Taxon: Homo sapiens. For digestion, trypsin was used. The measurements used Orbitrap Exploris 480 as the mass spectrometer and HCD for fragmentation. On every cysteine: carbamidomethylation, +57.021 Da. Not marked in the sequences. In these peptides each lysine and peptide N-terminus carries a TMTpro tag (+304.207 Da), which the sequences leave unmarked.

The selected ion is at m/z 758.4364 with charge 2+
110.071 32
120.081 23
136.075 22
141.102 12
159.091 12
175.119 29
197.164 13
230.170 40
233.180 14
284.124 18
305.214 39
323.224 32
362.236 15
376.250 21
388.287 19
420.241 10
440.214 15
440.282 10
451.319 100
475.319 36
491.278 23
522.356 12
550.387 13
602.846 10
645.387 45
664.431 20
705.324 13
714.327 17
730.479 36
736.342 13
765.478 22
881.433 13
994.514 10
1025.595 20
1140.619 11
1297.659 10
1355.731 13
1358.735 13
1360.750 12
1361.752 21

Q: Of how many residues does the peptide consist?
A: The peptide has 8 residues.

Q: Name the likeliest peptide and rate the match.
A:
1. AN[Deamidated]FENLAK (very strong, 99%)

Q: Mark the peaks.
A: [(120.081, "imm(F)"), (305.214, "cleaved tag"), (376.250, "b1"), (451.319, "y1"), (491.278, "b2"), (522.356, "y2"), (881.433, "b5"), (994.514, "b6"), (1025.595, "y6"), (1140.619, "y7")]

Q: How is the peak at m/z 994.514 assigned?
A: Ion: b6. m/z: 994.514. Corresponds to the first 6 residues (ANFENL), charge 1+.

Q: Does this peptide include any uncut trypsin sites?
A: No.

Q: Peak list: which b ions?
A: b1, b2, b5 and b6.